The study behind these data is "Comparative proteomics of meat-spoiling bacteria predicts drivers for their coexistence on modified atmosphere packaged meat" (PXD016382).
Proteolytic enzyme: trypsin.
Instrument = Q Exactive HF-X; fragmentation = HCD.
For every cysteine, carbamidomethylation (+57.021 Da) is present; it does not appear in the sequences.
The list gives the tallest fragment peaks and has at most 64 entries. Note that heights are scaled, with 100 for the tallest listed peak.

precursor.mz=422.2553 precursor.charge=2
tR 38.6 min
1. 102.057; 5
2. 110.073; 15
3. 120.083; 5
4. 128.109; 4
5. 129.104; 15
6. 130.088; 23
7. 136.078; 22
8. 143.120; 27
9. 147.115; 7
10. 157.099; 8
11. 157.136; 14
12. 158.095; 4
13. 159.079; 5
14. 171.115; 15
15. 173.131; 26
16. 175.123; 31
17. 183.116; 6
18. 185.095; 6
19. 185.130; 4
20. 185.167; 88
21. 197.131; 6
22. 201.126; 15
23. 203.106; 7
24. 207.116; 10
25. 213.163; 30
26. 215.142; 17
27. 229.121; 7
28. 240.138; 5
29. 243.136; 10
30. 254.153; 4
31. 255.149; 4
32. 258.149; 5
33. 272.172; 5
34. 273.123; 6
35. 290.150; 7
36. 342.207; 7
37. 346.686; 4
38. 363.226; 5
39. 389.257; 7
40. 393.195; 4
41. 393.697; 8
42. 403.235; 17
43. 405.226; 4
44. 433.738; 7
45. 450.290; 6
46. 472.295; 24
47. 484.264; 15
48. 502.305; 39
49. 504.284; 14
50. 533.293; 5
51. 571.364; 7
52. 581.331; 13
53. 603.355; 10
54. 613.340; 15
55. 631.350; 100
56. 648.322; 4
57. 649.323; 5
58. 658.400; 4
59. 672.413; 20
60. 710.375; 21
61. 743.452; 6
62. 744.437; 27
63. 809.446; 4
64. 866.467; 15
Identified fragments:
175.123	y1
290.150	y2
403.235	y3
502.305	y4
631.350	y5
744.437	y6
213.163	b2
342.207	b3
158.095	y1-NH3
273.123	y2-NH3
613.340	y5-H2O
185.167	a2
102.057	imm(E)
Best candidate: VLEVIDR (95%)
Mods: none
Elemental formula: C37H66N10O12
Error: +11.7 ppm
Backbone bonds with an ion: 6 of 6
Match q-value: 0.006
Measured neutral mass: 842.496 Da
Residues the ladder does not order: none
Likely interfering peptide: VATVSLPR, 2+, precursor 421.76. Ions: b2 171.115, y4 472.295, y5 571.364, y6 672.413, y7 743.452